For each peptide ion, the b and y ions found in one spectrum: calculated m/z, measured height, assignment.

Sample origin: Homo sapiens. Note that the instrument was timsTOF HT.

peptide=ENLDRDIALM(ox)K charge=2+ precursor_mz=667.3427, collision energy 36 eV
294.148 52 y2+
407.232 65 y3+
591.353 55 y5+
706.380 36 y6+
743.332 41 b6+
856.416 41 b7+
927.453 100 b8+
977.508 42 y8+
1040.537 64 b9+
1187.573 21 b10+

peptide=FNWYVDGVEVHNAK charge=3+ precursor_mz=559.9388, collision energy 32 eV
218.150 3 y2+
235.130 3 y4++
262.119 24 b2+
284.664 5 y5++
332.193 35 y3+
349.185 5 y6++
398.719 7 y7++
427.230 16 y8++
448.198 12 b3+
469.252 60 y4+
484.743 21 y9++
534.278 17 y10++
568.320 41 y5+
611.261 5 b4+
615.809 6 y11++
697.363 60 y6+
708.849 4 y12++
710.330 3 b5+
765.870 7 y13++
766.352 3 b13++
796.431 20 y7+
825.357 1 b6+
853.453 46 y8+
882.378 4 b7+
968.480 100 y9+
981.446 1 b8+
1067.548 47 y10+
1110.489 1 b9+
1230.611 13 y11+

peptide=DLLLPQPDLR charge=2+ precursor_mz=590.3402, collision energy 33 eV
229.118 6 b2+
288.203 15 y2+
342.202 25 b3+
403.230 15 y3+
455.286 3 b4+
500.283 10 y4+
628.341 3 y5+
725.394 100 y6+
838.478 20 y7+
951.562 5 y8+

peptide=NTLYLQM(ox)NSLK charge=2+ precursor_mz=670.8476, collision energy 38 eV
329.182 48 b3+
461.272 38 y4+
608.307 58 y5+
736.366 80 y6+
849.450 100 y7+
880.423 32 b7+
1012.513 29 y8+
1125.597 29 y9+

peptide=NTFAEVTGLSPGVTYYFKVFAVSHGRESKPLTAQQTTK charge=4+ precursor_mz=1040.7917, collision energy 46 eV
363.166 54 b3+
434.203 35 b4+
494.277 51 y9++
563.246 73 b5+
605.325 16 y5+
662.314 100 b6+
763.362 34 b7+
777.410 27 y7+
820.384 18 b8+
884.969 34 y16++
890.494 22 y8+
933.468 43 b9+
934.503 29 y17++
987.547 24 y9+
1020.500 29 b10+
1043.556 39 y19++
1093.090 49 y20++
1157.137 22 y21++
1230.672 15 y22++
1312.203 35 y23++
1393.735 38 y24++
1444.259 35 y25++
1614.346 32 y29++

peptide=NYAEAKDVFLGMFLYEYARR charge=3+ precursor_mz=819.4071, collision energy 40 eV
278.114 40 b2+
283.164 8 y4++
347.685 27 y5++
349.151 51 b3+
402.257 9 y3+
429.217 19 y6++
478.193 15 b4+
485.759 22 y7++
519.748 13 b9++
549.230 15 b5+
559.293 4 y8++
565.320 10 y4+
576.290 10 b10++
604.801 15 b11++
624.813 13 y9++
653.324 21 y10++
670.321 11 b12++
677.325 17 b6+
694.363 8 y5+
709.866 31 y11++
783.400 34 y12++
792.352 19 b7+
800.397 14 b14++
832.935 55 y13++
857.426 11 y6+
881.929 10 b15++
890.448 98 y14++
891.421 17 b8+
954.495 28 y15++
970.510 6 y7+
990.014 75 y16++
1038.489 7 b9+
1054.535 37 y17++
1090.054 100 y18++
1117.579 11 y8+
1141.551 8 b19++
1151.573 12 b10+
1171.586 4 y19++
1208.595 7 b11+
1248.619 10 y9+
1305.641 20 y10+
1339.635 9 b12+
1418.725 10 y11+
1565.793 8 y12+

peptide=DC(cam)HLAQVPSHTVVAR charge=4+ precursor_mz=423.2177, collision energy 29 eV
246.156 7 y2+
276.065 2 b2+
341.703 15 y6++
345.224 18 y3+
363.155 4 b6++
385.219 11 y7++
413.124 56 b3+
433.746 12 y8++
444.293 30 y4+
461.216 2 b8++
483.280 3 y9++
526.208 37 b4+
545.341 100 y5+
597.245 19 b5+
639.370 2 y12++
682.399 28 y6+
725.304 5 b6+
769.432 31 y7+
866.484 6 y8+
965.553 3 y9+